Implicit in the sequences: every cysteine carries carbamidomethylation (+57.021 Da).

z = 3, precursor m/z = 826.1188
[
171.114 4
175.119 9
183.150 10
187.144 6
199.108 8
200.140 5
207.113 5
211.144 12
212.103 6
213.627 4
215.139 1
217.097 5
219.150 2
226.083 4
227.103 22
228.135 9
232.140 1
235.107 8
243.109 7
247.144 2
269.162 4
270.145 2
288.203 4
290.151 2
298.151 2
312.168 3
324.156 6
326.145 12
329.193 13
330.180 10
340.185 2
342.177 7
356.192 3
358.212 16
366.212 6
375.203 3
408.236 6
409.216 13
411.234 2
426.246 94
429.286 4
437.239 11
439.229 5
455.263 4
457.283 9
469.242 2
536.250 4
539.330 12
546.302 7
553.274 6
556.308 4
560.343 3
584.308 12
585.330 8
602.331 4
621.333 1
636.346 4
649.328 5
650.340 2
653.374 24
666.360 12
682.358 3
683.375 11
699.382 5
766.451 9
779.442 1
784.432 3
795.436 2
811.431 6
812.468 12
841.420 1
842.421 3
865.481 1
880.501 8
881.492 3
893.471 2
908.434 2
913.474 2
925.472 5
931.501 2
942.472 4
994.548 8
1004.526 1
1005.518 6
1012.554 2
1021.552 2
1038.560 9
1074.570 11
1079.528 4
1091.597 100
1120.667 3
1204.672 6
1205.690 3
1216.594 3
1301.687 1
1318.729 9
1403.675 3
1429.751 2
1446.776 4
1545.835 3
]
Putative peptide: FSIPEPLFVQNLPNNLNLPPGR, near certain, 99%
Mass error: +2.9 ppm
Protein: VWFA domain-containing protein (DPMN_143807, A0A9D4JKC9)
Residues: 713-734
Taxon: Dreissena polymorpha
Explained peaks: 175.119 y1 +R | 232.140 y2 +G | 329.193 y3 +P | 426.246 y4 +P | 213.627 y4^2 | 539.330 y5 +L | 653.374 y6 +N | 766.451 y7 +L | 880.501 y8 +N | 994.548 y9 +N | 1091.597 y10 +P | 546.302 y10^2 | 1204.672 y11 +L | 1318.729 y12 +N | 1446.776 y13 +Q | 1545.835 y14 +V | 235.107 b2 +FS | 784.432 b7 | 931.501 b8 +F | 312.168 y3-17 | 408.236 y4-18 | 409.216 y4-17 | 636.346 y6-17 | 1074.570 y10-17 | 1301.687 y12-17 | 1429.751 y13-17 | 217.097 b2-18 | 330.180 b3-18 | 913.474 b8-18 | 1012.554 b9-18 | 207.113 a2 | 183.150 int(IP-28) | 199.108 int(PE-28) | 200.140 int(VQ-28) | 211.144 int(IP) | 212.103 int(PN) | 219.150 int(FV-28) | 227.103 int(PE) | 228.135 int(VQ) | 243.109 int(QN) | 247.144 int(FV) | 324.156 int(PEP) | 326.145 int(PNN) | 340.185 int(IPE) | 342.177 int(VQN) | 356.192 int(QNL) | 358.212 int(PLF) | 375.203 int(FVQ) | 437.239 int(IPEP) | 439.229 int(NLPN) | 455.263 int(VQNL) | 457.283 int(PLFV) | 553.274 int(PNNLN) | 584.308 int(PEPLF) | 666.360 int(PNNLNL) | 683.375 int(PEPLFV) | 699.382 int(PLFVQN)

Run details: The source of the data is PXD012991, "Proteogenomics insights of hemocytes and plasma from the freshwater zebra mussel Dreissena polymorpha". The sample derives from Dreissena polymorpha. The digest was prepared with trypsin. The instrument used was Q Exactive.